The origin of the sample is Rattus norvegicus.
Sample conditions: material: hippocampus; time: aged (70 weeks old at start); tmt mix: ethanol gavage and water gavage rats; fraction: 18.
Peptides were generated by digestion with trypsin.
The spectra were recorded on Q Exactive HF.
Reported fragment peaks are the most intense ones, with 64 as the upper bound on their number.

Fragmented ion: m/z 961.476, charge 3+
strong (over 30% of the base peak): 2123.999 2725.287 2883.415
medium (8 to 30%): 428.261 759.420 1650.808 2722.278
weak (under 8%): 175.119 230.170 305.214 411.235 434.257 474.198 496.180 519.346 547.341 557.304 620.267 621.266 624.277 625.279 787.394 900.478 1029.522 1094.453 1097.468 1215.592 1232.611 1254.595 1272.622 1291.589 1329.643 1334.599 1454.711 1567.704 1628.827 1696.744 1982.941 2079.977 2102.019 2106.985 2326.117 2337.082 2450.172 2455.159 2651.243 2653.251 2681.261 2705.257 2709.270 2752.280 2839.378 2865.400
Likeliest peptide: (tmtpro)-ELPDPFNDLSVGGWEITEEPVGR with a sodium ion in place of a proton (+21.982 Da); the site is not settled, probability 90%
Protein match: Tectonin beta-propeller repeat-containing protein 1 (Tecpr1, Q3ZBA0)
Fragment matches:
| m/z | ion |
|---|---|
| 175.119 | y1 |
| 305.214 | intact tag |
| 411.235 | y4-NH3 |
| 428.261 | y4 |
| 434.257 | b1 |
| 474.198 | internal DPFN |
| 496.180 | internal PFND(na) |
| 519.346 | a2 |
| 547.341 | b2 |
| 557.304 | y5 |
| 759.420 | b4 |
| 787.394 | y7 |
| 900.478 | y8 |
| 1029.522 | y9 |
| 1215.592 | y10 |
| 1254.595 | b8 |
| 1272.622 | y11 |
| 1329.643 | y12 |
| 1454.711 | b10 |
| 1628.827 | y15 |
| 1650.808 | b13-NH3 |
| 1982.941 | b15 |
| 2106.985 | y19-NH3 |
| 2123.999 | y19 |
| 2326.117 | b18 |
| 2455.159 | b19 |